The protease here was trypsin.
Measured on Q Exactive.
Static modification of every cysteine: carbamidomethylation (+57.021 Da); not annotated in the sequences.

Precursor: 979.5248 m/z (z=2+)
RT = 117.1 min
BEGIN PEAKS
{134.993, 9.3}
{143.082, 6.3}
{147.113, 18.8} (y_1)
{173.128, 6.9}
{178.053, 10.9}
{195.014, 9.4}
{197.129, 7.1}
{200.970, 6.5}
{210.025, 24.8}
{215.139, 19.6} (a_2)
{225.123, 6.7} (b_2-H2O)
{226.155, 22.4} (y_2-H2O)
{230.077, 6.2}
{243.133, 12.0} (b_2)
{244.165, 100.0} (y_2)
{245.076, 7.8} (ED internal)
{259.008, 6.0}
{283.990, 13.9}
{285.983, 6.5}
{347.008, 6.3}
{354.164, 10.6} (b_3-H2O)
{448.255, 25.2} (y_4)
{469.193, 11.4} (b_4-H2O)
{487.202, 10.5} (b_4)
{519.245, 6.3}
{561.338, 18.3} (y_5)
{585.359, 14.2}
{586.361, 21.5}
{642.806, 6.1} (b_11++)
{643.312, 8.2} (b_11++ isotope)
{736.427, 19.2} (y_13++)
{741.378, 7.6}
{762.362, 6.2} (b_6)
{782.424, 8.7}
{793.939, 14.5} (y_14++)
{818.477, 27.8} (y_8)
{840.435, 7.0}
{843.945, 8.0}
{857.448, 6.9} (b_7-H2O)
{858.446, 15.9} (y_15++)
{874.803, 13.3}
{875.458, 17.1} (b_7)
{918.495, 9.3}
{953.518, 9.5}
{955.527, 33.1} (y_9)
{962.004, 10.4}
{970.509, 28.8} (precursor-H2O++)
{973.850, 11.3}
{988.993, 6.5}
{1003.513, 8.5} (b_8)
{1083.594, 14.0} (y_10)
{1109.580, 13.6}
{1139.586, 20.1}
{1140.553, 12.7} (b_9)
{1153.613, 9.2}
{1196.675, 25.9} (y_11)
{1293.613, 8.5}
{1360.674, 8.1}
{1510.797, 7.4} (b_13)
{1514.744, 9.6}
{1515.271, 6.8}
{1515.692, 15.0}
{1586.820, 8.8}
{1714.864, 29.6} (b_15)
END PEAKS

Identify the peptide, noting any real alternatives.
ELEDFKLQHGSILGFPK
Confidence in the match: 99%

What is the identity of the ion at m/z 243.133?
The signal at m/z 243.133 corresponds to b_2, namely the first 2 residues (EL), charge 1+.

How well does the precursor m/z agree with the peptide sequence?
The calculated m/z comes out at 979.5227, for an error of +2.1 ppm.